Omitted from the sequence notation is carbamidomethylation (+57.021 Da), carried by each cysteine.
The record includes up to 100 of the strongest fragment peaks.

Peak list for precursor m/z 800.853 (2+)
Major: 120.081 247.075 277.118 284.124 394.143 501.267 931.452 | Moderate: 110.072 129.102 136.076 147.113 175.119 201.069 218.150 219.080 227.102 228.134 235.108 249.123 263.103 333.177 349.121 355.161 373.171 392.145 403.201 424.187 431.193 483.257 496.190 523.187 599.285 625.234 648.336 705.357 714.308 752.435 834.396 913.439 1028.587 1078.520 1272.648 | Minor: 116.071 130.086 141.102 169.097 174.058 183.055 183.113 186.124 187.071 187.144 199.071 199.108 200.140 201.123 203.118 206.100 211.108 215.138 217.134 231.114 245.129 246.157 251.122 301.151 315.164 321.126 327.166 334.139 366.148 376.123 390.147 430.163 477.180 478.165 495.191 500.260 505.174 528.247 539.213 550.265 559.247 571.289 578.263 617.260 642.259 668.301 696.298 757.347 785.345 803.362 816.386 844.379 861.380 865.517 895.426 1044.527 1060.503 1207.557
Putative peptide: MDFEFPEGFPADAK
Posterior probability: 99%
Modifications: none; Chemical formula: C74H101N15O23S; Theoretical neutral mass: 1599.6915 Da; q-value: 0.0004; Precursor neutral mass: 1599.691 Da; Order taken from the database: M1-D2, P10-A11
Assigned peaks:
Imm-F	120.08
y1-H2O	129.10
y1-NH3	130.09
internal-PA-CO	141.10
y1	147.11
internal-PA	169.10
internal-EG	187.07
internal-PE-CO	199.11
y2-H2O	200.14
y2-NH3	201.12
internal-FP-CO	217.13
y2	218.15
a2	219.08
internal-PE	227.10
internal-DF-CO	235.11
internal-FP	245.13
b2	247.08
internal-FE-CO	249.12
internal-DF	263.10
internal-FE	277.12
internal-PEG	284.12
y3-H2O	315.16
y3	333.18
internal-EGF	334.14
internal-PADA	355.16
a3	366.15
internal-DFE	392.15
b3	394.14
internal-FEF	424.19
internal-FPEG	431.19
y5-H2O	483.26
a4	495.19
y5	501.27
b4-H2O	505.17
b4	523.19
internal-PEGFP	528.25
internal-DFEF	539.21
internal-PEGFPA	599.29
y6	648.34
y7	705.36
y8-H2O	816.39
y8	834.40
y9-H2O	913.44
y9	931.45
y10-H2O	1060.50
y10	1078.52
y11	1207.56

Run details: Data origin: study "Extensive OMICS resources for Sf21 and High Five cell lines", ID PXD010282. Organisms in this study: Spodoptera frugiperda and Trichoplusia ni. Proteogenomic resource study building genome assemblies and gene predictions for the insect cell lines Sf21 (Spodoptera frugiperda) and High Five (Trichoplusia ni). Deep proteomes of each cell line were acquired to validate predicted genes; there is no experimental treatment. Conditions of this sample: strain: Sf21; material: cells; extract: tryptic peptides, high pH reversed-phase prefractionated; method: MaxQuant Andromeda peak list, HCD FTMS. The protease used was trypsin. Processing: isotope clusters collapsed and converted to charge 1; other peaks left as measured.